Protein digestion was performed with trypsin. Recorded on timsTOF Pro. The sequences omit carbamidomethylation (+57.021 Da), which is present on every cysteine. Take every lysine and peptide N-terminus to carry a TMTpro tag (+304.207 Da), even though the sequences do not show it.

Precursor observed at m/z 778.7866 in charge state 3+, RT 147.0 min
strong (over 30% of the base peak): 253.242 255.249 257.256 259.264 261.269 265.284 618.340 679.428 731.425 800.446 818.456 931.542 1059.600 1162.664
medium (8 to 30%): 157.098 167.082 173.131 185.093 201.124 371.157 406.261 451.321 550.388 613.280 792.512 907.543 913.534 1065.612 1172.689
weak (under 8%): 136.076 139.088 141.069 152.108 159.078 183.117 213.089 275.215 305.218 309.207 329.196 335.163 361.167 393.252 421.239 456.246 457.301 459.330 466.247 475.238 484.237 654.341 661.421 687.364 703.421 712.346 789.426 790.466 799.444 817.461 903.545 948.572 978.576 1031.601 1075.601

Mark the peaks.
| m/z | ion |
|---|---|
| 157.098 | int. PS-CO |
| 159.078 | int. SA |
| 167.082 | int. PS-H2O |
| 185.093 | int. PS |
| 201.124 | int. LS |
| 213.089 | int. PD |
| 371.157 | int. PSAD |
| 406.261 | b1 |
| 451.321 | y1 |
| 484.237 | int. PSADL |
| 550.388 | y2 |
| 613.280 | int. PSADLE |
| 618.340 | b3 |
| 654.341 | int. PDLSIQ |
| 661.421 | y3-H2O |
| 679.428 | y3 |
| 731.425 | b4 |
| 790.466 | a5 |
| 792.512 | y4 |
| 800.446 | b5-H2O |
| 818.456 | b5 |
| 903.545 | a6 |
| 907.543 | y5 |
| 913.534 | b6-H2O |
| 931.542 | b6 |
| 978.576 | y6 |
| 1031.601 | a7 |
| 1059.600 | b7 |
| 1065.612 | y7 |
| 1162.664 | y8 |
| 1172.689 | b8 |

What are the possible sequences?
TPDLSIQLPSADLEVK
Confidence: almost certain, 99%